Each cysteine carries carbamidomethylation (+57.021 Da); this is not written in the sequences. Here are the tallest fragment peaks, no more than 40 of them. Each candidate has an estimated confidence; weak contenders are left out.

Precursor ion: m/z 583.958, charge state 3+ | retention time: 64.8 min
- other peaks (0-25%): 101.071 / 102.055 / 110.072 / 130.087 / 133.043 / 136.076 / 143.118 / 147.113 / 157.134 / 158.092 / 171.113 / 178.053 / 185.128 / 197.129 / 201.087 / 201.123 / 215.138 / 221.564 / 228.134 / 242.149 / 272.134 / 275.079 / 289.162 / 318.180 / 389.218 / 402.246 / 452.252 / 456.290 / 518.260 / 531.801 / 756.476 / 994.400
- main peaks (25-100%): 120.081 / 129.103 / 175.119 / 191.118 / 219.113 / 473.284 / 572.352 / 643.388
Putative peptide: FAVAESDCNLAVALNR
P(correct): 0.99
Other candidates: none in contention
PTMs: only the fixed ones | Molecular formula: C74H120N22O25S | Calculated mass: 1748.8516 Da | Protein match: RNA polymerase II-associated protein 3 (RPAP3, Q9H6T3) | Position in protein: 183-198 | Measured neutral mass: 1748.852 Da | Order not fixed by the main ion series: F1-A2, S6-N9
Fragment ions: y6 at 643.388, y5 at 572.352, immonium F at 120.081, y4 at 473.284, b2 at 219.113, y1 at 175.119, a2 at 191.118, y3 at 402.246, internal AV-CO at 143.118, internal AV at 171.113, y2-NH3 at 272.134, b3 at 318.180, immonium E at 102.055, immonium C(cam) at 133.043, internal AE at 201.087, y2 at 289.162, internal LA-CO at 157.134, internal CN at 275.079, y7 at 756.476, internal AVA at 242.149, b4 at 389.218, b5 at 518.260, internal LA at 185.128, b9 at 994.400, internal NL at 228.134, y1-NH3 at 158.092

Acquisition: The sample comes from Homo sapiens. The sample: material: colon tissue; method: LC-MS/MS, Q Exactive HF. The proteins underwent trypsin digestion. Fragmentation was carried out by HCD.